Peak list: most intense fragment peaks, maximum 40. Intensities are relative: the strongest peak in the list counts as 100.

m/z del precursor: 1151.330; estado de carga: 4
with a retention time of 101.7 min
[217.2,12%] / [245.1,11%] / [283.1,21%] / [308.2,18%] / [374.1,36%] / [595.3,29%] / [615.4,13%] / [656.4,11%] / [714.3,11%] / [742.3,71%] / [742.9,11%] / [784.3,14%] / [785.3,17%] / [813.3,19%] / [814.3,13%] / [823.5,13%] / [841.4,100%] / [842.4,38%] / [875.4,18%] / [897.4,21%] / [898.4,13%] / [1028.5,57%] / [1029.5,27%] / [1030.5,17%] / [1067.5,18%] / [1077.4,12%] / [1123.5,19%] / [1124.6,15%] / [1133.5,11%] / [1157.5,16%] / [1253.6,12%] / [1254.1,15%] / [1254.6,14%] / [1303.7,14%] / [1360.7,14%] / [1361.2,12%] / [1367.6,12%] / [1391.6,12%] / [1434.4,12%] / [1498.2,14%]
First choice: LH(cam)TDAFVPGQPFELQFLVLENEYQVFVNNKPIC(cam)QFAHR, 20%; else (cam)-LHTDAFVPGQPFELQFLVLENEYQVFVNNKPIC(cam)QFAHR, 15%
Same sequence; the site is what is uncertain.
Measured neutral mass: 4601.291 Da
Labelled peaks, taking the likeliest candidate:
* 308.2 = b2
* 595.3 = b5
* 742.3 = b6
* 841.4 = b7
* 842.4 = b7 iso1
* 1028.5 = y8
* 1029.5 = y8 iso1
* 1123.5 = b10
* 1124.6 = b10 iso1
* 1254.1 = y20(2+)
* 1360.7 = y34(3+)
* 1367.6 = b12

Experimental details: Digest: trypsin. Method used for fragmentation: HCD. Fragment m/z values are accurate only to about 0.5.